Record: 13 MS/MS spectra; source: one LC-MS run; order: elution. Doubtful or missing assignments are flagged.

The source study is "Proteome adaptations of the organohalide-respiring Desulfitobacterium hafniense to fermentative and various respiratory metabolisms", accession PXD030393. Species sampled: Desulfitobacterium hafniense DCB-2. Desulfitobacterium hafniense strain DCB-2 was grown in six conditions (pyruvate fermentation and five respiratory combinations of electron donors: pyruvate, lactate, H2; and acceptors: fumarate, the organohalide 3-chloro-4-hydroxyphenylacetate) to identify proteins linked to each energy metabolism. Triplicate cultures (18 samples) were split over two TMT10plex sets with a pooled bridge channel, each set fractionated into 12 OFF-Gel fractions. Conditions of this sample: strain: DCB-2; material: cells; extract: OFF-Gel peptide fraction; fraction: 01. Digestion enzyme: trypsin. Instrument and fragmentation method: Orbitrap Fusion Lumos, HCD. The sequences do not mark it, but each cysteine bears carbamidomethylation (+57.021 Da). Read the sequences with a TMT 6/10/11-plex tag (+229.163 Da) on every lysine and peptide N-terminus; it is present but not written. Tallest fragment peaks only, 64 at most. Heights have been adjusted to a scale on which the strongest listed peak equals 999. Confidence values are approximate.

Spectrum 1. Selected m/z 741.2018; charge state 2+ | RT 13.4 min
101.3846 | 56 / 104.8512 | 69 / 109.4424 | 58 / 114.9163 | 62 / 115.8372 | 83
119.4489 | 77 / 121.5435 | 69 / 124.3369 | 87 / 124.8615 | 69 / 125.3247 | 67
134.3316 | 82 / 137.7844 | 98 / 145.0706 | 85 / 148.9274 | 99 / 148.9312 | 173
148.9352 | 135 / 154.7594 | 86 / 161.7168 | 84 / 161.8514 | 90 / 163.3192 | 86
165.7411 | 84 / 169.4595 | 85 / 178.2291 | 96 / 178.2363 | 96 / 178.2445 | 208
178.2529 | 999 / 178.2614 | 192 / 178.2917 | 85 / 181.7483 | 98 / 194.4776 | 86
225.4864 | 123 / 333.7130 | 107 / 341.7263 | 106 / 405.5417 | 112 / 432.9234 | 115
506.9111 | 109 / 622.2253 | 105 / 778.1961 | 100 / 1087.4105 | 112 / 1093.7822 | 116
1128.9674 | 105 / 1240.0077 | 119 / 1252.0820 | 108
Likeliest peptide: no reliable match

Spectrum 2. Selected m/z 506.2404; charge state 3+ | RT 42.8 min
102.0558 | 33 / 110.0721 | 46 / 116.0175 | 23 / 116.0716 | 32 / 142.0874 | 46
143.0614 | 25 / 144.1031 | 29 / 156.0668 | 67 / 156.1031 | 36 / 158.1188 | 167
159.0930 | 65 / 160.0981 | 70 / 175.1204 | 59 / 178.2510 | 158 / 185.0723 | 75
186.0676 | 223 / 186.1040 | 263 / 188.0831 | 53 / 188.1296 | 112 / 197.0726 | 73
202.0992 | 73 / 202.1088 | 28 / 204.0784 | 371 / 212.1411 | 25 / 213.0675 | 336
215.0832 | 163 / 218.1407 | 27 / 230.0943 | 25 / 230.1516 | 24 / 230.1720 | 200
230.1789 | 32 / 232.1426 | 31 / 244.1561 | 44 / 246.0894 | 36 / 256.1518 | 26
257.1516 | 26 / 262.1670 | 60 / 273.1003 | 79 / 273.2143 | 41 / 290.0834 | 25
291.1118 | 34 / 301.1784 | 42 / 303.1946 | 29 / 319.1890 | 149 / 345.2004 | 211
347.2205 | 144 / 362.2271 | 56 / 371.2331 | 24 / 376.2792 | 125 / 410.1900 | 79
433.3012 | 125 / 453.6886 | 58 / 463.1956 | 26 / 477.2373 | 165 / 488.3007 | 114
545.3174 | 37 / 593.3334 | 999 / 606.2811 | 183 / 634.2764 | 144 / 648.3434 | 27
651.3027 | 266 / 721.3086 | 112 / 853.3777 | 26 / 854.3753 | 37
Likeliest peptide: none found

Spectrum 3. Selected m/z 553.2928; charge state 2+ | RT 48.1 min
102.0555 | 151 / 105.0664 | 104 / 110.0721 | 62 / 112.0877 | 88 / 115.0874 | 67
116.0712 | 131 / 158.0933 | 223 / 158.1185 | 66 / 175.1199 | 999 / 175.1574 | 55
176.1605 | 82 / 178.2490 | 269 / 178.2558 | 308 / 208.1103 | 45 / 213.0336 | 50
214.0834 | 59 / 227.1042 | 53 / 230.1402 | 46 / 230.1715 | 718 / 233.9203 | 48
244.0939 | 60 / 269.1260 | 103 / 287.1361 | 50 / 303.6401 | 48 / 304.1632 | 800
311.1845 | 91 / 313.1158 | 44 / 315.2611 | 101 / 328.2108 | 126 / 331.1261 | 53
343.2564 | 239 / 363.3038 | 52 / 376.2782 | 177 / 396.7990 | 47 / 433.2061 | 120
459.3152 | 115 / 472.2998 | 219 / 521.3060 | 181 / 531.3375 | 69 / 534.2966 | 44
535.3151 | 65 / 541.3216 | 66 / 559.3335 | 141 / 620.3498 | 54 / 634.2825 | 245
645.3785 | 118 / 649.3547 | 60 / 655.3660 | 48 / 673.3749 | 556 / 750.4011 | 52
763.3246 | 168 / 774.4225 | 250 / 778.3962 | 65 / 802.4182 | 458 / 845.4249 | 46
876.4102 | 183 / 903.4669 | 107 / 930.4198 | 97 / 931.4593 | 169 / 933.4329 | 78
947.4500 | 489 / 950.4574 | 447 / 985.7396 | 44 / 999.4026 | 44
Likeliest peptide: not identified

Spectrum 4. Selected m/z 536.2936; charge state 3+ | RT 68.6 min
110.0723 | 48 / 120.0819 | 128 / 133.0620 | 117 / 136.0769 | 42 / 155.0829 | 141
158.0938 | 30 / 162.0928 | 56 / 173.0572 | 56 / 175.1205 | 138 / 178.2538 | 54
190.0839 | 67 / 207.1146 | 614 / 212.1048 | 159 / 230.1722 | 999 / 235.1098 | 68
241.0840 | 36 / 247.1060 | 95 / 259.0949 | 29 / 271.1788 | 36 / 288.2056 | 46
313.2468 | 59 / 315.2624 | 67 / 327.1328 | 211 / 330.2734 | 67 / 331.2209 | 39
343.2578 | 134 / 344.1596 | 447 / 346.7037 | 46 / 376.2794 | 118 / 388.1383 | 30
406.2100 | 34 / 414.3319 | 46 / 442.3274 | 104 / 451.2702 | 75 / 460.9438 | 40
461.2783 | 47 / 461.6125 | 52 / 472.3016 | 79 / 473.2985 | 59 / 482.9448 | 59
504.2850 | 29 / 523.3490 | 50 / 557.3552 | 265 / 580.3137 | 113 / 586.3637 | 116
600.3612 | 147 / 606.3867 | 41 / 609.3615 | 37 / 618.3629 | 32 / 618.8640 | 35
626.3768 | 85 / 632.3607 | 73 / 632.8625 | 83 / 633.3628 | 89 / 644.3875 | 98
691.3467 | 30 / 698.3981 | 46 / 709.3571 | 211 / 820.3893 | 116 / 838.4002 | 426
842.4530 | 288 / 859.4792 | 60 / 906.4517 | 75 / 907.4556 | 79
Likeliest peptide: not identified

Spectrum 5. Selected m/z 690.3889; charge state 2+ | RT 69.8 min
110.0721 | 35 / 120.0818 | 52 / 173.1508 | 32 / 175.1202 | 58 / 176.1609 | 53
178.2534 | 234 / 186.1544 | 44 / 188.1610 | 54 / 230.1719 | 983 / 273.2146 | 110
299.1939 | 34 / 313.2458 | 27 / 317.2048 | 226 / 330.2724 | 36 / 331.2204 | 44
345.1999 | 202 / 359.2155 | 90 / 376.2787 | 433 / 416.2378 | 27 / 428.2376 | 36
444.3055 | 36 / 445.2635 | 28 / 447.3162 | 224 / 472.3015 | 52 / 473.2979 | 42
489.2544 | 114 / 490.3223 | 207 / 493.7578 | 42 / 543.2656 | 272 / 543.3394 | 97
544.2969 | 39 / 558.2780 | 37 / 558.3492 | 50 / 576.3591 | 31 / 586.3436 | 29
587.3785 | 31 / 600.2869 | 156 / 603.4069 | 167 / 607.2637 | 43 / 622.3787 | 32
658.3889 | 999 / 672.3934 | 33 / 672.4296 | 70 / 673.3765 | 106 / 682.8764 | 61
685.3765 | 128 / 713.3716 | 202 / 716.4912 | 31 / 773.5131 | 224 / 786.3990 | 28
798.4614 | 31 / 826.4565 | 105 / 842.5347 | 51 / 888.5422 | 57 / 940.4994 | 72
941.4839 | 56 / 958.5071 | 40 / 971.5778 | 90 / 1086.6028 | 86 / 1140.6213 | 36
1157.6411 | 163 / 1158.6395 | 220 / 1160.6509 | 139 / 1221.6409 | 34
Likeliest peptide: DM[+15.9949]DGIINK (prob. 98%)
Assignments:
  230.1719 whole tag
  317.2048 a1
  345.1999 b1
  376.2787 y1
  428.2376 b2-CH4SO
  473.2979 y2-NH3
  490.3223 y2
  543.2656 b3-CH4SO
  600.2869 b4-CH4SO
  603.4069 y3
  607.2637 b3
  658.3889 precursor-CH4SO 2+
  713.3716 b5-CH4SO
  716.4912 y4
  773.5131 y5
  826.4565 b6-CH4SO
  888.5422 y6
  940.4994 b7-CH4SO
  971.5778 y7-CH4SO

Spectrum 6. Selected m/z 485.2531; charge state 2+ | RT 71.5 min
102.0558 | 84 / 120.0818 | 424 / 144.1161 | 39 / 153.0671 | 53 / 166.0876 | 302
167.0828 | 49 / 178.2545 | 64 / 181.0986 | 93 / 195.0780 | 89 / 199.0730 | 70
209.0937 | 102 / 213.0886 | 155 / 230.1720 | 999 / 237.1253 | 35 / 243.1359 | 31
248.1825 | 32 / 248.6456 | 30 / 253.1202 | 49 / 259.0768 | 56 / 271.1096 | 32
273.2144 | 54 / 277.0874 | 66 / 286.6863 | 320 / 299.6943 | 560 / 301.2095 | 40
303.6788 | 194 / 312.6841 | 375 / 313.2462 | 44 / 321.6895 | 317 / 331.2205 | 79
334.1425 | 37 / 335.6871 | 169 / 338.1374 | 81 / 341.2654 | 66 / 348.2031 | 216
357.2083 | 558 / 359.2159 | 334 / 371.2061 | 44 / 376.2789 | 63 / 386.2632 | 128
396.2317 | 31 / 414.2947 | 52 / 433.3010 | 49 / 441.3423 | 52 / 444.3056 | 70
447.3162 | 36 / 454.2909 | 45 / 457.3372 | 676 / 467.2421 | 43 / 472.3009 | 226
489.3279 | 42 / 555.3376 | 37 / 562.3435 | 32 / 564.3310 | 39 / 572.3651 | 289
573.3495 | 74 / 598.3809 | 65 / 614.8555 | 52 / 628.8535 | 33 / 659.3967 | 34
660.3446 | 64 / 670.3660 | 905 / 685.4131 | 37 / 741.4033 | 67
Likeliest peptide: no reliable match

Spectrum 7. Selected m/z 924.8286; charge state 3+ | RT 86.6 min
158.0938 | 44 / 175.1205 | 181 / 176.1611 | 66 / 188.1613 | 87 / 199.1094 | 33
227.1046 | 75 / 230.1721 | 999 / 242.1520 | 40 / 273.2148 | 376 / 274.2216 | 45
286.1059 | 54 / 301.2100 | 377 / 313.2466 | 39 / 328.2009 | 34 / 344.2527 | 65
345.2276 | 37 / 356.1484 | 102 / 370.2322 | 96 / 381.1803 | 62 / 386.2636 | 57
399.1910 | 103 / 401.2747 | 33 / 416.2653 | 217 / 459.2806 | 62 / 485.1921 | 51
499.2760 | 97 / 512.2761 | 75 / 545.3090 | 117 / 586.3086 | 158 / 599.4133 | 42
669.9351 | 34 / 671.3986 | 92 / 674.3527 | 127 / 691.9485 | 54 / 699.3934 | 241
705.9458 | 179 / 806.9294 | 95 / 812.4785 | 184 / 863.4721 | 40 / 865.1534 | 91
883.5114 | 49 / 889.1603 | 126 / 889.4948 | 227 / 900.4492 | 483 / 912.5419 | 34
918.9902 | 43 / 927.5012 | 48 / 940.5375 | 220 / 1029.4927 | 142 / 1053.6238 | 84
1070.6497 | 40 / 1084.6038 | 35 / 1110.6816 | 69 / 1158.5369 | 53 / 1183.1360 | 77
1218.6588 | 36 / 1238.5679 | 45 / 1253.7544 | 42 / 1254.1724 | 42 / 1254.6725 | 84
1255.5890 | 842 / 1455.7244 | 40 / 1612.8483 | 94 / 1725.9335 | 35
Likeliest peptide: unknown

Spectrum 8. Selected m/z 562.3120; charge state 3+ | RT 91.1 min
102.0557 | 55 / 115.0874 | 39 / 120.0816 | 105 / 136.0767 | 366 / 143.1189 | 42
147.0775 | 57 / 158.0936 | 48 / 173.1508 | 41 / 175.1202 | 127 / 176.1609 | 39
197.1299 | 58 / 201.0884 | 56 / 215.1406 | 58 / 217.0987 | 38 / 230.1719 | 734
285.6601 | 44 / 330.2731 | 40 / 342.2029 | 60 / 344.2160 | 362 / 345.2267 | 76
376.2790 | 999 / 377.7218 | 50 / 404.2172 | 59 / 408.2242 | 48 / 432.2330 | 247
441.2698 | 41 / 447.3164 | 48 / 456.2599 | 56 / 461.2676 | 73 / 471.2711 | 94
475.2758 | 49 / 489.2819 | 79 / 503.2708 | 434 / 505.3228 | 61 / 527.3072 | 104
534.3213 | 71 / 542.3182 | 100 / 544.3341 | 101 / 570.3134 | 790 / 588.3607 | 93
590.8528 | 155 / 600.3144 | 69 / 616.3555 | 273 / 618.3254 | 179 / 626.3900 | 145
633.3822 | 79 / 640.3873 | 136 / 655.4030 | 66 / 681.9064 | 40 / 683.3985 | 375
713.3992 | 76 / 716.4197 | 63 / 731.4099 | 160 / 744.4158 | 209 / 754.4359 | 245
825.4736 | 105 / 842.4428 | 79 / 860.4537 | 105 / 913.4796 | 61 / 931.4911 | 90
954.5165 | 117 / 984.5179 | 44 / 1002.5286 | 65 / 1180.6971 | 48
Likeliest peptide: no confident match

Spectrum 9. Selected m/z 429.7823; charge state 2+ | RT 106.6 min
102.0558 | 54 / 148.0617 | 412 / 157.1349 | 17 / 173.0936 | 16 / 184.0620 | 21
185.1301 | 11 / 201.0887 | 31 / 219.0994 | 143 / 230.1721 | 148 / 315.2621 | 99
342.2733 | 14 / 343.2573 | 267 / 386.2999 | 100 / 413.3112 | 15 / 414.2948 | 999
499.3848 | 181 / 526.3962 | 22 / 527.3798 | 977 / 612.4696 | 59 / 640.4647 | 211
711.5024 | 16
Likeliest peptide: no reliable match

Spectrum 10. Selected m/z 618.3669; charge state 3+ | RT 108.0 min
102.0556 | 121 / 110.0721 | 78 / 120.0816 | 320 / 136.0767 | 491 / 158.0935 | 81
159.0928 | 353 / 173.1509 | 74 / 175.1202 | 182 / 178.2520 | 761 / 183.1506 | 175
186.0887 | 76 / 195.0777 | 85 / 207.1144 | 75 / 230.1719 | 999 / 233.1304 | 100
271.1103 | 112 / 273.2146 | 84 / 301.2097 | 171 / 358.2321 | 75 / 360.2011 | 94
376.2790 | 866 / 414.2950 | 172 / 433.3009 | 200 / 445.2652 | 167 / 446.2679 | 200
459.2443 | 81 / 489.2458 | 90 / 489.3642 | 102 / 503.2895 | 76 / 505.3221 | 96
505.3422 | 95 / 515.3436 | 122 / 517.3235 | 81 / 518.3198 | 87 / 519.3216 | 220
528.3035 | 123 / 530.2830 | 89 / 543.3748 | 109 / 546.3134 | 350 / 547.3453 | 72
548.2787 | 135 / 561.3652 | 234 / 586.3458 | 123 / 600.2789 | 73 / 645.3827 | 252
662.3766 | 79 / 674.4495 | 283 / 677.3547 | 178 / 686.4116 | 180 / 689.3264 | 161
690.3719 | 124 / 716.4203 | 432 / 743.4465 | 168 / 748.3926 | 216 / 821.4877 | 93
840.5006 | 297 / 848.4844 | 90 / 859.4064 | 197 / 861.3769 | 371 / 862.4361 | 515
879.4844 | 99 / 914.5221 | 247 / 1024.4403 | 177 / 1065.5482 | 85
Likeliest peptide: ALTGNLDVPGGDLLIR (prob. 90%)
Assignments:
  158.0935 y1-NH3
  175.1202 y1
  230.1719 whole tag
  273.2146 a1
  301.2097 b1
  414.2950 b2
  515.3436 b3
  686.4116 b5
  743.4465 y7
  840.5006 y8
  914.5221 b7

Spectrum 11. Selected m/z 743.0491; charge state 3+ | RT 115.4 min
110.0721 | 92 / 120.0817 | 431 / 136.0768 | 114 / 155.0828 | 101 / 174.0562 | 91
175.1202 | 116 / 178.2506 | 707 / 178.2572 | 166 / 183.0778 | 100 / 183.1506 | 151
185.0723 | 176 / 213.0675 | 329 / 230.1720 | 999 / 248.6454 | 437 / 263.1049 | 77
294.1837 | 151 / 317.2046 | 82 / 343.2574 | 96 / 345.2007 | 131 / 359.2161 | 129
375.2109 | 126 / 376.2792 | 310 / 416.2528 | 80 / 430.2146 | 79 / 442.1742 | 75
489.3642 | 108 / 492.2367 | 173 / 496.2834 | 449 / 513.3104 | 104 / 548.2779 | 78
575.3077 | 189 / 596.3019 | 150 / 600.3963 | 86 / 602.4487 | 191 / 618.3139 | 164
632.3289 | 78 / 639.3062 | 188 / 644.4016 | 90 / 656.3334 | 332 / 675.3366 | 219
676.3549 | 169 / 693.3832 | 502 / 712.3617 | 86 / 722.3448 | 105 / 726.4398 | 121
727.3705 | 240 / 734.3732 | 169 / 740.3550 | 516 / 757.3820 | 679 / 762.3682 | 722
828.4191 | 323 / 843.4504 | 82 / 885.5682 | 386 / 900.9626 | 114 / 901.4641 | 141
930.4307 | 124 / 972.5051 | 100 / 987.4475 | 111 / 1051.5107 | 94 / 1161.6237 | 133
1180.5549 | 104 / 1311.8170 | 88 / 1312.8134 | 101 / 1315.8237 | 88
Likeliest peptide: unidentified

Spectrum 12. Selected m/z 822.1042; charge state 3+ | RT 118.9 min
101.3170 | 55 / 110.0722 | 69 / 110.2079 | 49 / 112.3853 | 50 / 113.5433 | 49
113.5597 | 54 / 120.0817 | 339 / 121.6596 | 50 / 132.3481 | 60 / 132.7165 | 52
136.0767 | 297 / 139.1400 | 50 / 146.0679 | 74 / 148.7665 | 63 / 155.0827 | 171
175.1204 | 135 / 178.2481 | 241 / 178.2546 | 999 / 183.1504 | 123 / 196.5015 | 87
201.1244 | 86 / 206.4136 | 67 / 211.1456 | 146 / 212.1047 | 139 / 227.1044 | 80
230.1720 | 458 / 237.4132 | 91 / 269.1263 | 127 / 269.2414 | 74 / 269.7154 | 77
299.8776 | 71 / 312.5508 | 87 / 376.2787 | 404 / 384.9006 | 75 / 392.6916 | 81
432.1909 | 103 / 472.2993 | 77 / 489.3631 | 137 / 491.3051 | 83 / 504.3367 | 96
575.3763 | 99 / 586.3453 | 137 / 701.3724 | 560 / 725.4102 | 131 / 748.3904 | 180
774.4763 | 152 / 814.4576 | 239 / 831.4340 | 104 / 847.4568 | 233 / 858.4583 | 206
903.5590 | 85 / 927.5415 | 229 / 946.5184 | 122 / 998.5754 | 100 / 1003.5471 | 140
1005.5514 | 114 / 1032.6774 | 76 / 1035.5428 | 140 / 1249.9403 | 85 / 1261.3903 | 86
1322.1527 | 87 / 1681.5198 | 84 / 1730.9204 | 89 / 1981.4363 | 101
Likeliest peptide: ELNDILAPGGGYYFSFDK (prob. 99%)
Assignments:
  120.0817 F immonium
  136.0767 Y immonium
  212.1047 internal PGG
  230.1720 whole tag
  269.1263 internal PGGG
  376.2787 y1
  432.1909 internal PGGGY
  472.2993 b2
  491.3051 y2
  586.3453 b3
  701.3724 b4
  725.4102 y4
  814.4576 b5
  927.5415 b6
  998.5754 b7
  1035.5428 y6

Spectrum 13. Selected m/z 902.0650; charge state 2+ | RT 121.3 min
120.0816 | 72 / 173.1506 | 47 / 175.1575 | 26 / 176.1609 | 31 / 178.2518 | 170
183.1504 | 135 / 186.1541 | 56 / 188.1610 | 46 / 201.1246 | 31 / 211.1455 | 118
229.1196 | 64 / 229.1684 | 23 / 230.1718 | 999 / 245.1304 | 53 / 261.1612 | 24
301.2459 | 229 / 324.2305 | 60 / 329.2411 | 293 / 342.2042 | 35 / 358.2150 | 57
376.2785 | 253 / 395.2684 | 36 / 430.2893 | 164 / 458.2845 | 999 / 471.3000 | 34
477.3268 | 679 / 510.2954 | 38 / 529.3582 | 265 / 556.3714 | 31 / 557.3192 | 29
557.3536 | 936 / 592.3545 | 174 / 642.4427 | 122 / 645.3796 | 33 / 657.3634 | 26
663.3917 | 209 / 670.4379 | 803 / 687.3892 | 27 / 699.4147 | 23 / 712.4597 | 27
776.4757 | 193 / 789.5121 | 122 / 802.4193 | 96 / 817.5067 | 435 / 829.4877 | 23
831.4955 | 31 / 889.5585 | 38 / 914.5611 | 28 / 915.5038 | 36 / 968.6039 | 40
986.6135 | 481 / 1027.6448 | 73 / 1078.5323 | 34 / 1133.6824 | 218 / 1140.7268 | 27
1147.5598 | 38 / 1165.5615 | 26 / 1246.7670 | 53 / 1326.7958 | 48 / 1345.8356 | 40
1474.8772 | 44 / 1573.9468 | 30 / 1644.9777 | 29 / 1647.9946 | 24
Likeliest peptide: VEVIFPIIADTK (prob. 99%)
Assignments:
  120.0816 F immonium
  183.1504 internal PI-CO
  201.1246 internal EV-CO
  211.1455 internal PI
  229.1196 internal EV
  230.1718 whole tag
  245.1304 internal FP
  261.1612 internal IF
  301.2459 a1
  324.2305 internal PII
  329.2411 b1
  342.2042 internal EVI
  358.2150 internal IFP
  376.2785 y1
  395.2684 internal PIIA
  430.2893 a2
  458.2845 b2
  471.3000 internal IFPI
  477.3268 y2
  510.2954 internal PIIAD
  529.3582 a3
  557.3536 b3
  592.3545 y3
  642.4427 a4
  645.3796 y4-H2O
  663.3917 y4
  670.4379 b4
  776.4757 y5
  789.5121 a5
  817.5067 b5
  889.5585 y6
  914.5611 b6
  968.6039 y7-H2O
  986.6135 y7
  1027.6448 b7
  1133.6824 y8
  1140.7268 b8
  1246.7670 y9
  1326.7958 b10
  1345.8356 y10
  1474.8772 y11